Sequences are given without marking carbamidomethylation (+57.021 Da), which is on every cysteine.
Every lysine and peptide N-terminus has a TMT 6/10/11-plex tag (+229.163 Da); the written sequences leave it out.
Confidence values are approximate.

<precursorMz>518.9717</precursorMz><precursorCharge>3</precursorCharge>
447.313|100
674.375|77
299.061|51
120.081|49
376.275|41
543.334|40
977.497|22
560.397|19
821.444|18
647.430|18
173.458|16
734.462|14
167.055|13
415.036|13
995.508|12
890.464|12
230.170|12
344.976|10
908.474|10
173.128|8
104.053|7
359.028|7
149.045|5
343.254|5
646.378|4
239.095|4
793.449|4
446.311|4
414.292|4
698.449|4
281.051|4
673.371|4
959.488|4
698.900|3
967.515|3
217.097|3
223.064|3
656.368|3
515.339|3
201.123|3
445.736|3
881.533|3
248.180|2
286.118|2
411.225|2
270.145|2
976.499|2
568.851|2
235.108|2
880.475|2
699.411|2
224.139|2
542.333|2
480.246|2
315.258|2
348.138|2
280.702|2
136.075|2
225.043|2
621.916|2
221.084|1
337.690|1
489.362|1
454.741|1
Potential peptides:
#1 LAEMFSSLAK, 0.99
Modified residues: only the fixed ones
Chemical formula: C65[13C]8H121N13[15N]2O19S
Calculated mass: 1553.8893 Da
Cleavages seen: 9 of 9
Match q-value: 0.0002
Taxon: Homo sapiens
Peak annotations: 376.275 -> y1 | 447.313 -> y2 | 560.397 -> y3 | 280.702 -> y3++ | 647.430 -> y4 | 734.462 -> y5 | 881.533 -> y6 | 343.254 -> b1 | 414.292 -> b2 | 543.334 -> b3 | 674.375 -> b4 | 821.444 -> b5 | 908.474 -> b6 | 995.508 -> b7 | 656.368 -> b4-H2O | 890.464 -> b6-H2O | 977.497 -> b7-H2O | 315.258 -> a1 | 515.339 -> a3 | 646.378 -> a4 | 793.449 -> a5 | 880.475 -> a6 | 967.515 -> a7 | 173.128 -> SL-CO internal | 201.123 -> SL internal | 217.097 -> FS-H2O internal | 235.108 -> FS internal | 104.053 -> imm M | 120.081 -> imm F | 230.170 -> tag ion

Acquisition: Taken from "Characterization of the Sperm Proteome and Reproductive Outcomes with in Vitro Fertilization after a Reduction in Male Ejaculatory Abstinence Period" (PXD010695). Sampled organism(s): Homo sapiens. Proteolysis: trypsin. Spectra were acquired by HCD fragmentation; the instrument was Orbitrap Fusion.